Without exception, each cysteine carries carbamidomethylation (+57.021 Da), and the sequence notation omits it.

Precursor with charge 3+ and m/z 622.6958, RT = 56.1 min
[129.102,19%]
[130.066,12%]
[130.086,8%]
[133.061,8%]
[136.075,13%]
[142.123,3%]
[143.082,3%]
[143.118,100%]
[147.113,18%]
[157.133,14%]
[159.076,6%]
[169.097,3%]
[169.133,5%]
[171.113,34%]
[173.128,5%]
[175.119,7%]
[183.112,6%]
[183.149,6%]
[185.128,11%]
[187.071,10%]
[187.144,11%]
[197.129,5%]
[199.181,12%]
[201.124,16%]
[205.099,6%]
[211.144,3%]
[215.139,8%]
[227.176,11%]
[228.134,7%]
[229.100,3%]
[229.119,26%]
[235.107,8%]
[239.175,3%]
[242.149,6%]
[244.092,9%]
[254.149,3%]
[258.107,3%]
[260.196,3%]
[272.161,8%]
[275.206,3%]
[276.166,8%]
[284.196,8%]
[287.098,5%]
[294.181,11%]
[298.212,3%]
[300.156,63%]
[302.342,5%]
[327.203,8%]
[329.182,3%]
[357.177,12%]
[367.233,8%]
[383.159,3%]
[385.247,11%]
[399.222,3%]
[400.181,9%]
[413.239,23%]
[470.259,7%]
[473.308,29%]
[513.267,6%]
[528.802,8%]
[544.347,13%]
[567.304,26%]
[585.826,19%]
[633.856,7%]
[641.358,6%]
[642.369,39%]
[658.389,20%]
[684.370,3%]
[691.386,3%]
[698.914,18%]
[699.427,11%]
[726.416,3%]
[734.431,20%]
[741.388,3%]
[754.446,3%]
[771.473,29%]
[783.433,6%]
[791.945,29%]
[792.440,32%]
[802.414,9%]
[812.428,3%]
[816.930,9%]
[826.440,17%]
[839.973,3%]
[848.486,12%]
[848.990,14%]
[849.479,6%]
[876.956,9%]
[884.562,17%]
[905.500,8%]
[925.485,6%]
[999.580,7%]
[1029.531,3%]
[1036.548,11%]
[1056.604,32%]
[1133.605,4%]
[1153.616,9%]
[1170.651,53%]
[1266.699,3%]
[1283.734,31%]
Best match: GIIDAILNGDILNAPTKK (99%)
Chemical formula: C83H144N22O26 | Calculated monoisotopic mass: 1865.0622 Da | Bond coverage: 15 of 17 | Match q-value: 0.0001 | Residues the ladder does not order: G1-I2, P15-T16
Peak assignments: 129.102: y1-18; 130.086: y1-17; 143.118: a2; 147.113: y1; 157.133: int AI-28; 159.076: int DA-28; 169.097: int AP; 171.113: b2; 185.128: int AI; 187.071: int DA; 199.181: int II-28; 201.124: int ID-28; 227.176: int II; 228.134: int LN; 229.119: int ID; 275.206: y2; 284.196: b3; 287.098: int NGD; 298.212: int AIL; 300.156: int IDA; 327.203: int PTK; 399.222: b4; 400.181: int LNGD; 413.239: int IIDA; 470.259: b5; 473.308: y4; 528.802: y10^2; 544.347: y5; 585.826: y11^2; 633.856: y12-17^2; 641.358: y6-17; 642.369: y12^2; 658.389: y6; 698.914: y13^2; 734.431: y14^2; 754.446: y7-17; 771.473: y7; 783.433: y15-17^2; 791.945: y15^2; 792.440: y15^2 isotope; 839.973: y16-17^2; 848.486: y16^2; 848.990: y16^2 isotope; 849.479: b9-18; 884.562: y8; 999.580: y9; 1056.604: y10; 1153.616: y11-17; 1170.651: y11; 1266.699: y12-17; 1283.734: y12

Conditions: Digestion of the proteins employed trypsin.